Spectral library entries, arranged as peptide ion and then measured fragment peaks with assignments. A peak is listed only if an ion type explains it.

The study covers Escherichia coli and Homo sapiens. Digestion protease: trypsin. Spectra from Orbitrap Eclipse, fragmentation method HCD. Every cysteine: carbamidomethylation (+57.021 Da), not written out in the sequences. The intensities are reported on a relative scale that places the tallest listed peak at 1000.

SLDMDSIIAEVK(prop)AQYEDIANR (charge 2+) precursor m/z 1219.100
* pk 173.1282 137 a2
* pk 175.1187 214 y1
* pk 201.1230 175 b2
* pk 219.0796 62 internal DM-CO
* pk 229.1175 56 internal LD
* pk 247.0747 203 internal DM
* pk 256.1649 59 internal K(prop)A
* pk 272.1352 62 y2-NH3
* pk 289.1614 126 y2
* pk 298.1397 146 b3-H2O
* pk 316.0955 104 internal MDS-H2O
* pk 316.1501 435 b3
* pk 334.1068 74 internal MDS
* pk 360.1988 369 y3
* pk 362.1019 197 internal DMD
* pk 419.1954 64 a4
* pk 429.1808 107 b4-H2O
* pk 429.2347 103 internal DSII
* pk 447.1891 77 b4
* pk 449.1332 110 internal DMDS
* pk 473.2831 600 y4
* pk 475.1846 58 internal LDMD
* pk 484.2744 69 internal AEVK(prop)
* pk 544.2074 197 b5-H2O
* pk 562.2183 216 b5
* pk 588.3107 222 y5
* pk 631.2394 185 b6-H2O
* pk 649.2497 145 b6
* pk 717.3544 166 y6
* pk 744.3240 161 b7-H2O
* pk 762.3322 137 b7
* pk 857.4072 91 b8-H2O
* pk 880.4156 294 y7
* pk 946.4560 64 b9
* pk 990.4625 79 y8-H2O
* pk 1008.4746 235 y8
* pk 1079.5104 697 y9
* pk 1246.6152 67 y10-NH3
* pk 1263.6327 816 y10
* pk 1362.7007 567 y11
* pk 1473.7264 62 y12-H2O
* pk 1491.7428 405 y12
* pk 1545.7654 78 y13-NH3
* pk 1562.7778 1000 y13
* pk 1658.8325 55 y14-NH3
* pk 1675.8633 770 y14
Assignment confidence: 0.90

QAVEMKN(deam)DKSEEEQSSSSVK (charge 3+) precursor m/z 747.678
* pk 129.1022 383 y1-H2O
* pk 130.0863 99 y1-NH3
* pk 147.1127 318 y1
* pk 172.1079 105 a2
* pk 182.0924 94 b2-H2O
* pk 200.1029 194 b2
* pk 282.1451 83 b3-NH3
* pk 299.1713 113 b3
* pk 411.1871 126 b4-NH3
* pk 594.3088 148 y6
* pk 720.3273 115 y13 2+
* pk 722.3663 114 y7
* pk 741.6728 463 p-H2O 3+
* pk 742.0045 1000 p-NH3 3+
* pk 777.8410 141 y14 2+
* pk 841.8857 108 y15 2+
* pk 851.4089 134 y8
* pk 907.4092 89 y16 2+
* pk 971.9275 122 y17 2+
* pk 980.4492 135 y9
* pk 1021.4595 131 y18 2+
* pk 1109.4899 105 y10
* pk 1196.5204 169 y11
Assignment confidence: 0.98